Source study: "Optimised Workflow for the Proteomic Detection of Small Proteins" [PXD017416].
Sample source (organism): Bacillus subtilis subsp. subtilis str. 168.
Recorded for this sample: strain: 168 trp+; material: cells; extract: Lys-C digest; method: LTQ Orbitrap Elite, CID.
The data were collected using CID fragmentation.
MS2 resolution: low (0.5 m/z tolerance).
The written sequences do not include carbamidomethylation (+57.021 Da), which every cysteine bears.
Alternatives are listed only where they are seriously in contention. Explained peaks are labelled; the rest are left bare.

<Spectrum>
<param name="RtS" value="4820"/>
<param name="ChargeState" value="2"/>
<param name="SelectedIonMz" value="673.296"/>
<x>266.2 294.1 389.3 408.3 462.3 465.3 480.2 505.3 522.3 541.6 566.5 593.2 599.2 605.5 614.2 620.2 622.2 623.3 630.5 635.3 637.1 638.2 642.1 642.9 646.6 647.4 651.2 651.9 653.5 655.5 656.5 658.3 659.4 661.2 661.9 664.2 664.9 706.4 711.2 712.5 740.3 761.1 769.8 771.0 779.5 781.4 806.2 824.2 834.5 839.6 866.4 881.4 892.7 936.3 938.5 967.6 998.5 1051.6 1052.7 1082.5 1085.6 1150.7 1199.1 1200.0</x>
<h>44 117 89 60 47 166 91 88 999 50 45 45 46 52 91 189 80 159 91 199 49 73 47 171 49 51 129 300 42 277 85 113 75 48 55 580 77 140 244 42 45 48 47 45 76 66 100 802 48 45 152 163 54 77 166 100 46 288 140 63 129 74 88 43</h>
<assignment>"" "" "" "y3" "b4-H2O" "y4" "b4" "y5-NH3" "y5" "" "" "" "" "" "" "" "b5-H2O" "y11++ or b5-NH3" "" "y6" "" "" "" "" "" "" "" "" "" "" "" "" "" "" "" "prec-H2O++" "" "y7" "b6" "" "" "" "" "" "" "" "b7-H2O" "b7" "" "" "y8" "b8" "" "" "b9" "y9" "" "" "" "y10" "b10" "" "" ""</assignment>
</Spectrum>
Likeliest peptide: [+43.0058]-GYDTCAIGGFNK
Certainty: 90%
Elemental formula: C57H84N16O20S
Calculated monoisotopic mass: 1344.5769 Da
Intensity explained: 55%
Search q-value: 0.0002
Organism: Bacillus subtilis
Measured neutral mass: 1344.577 Da
Residues whose order the peaks leave open: G1-Y2, N11-K12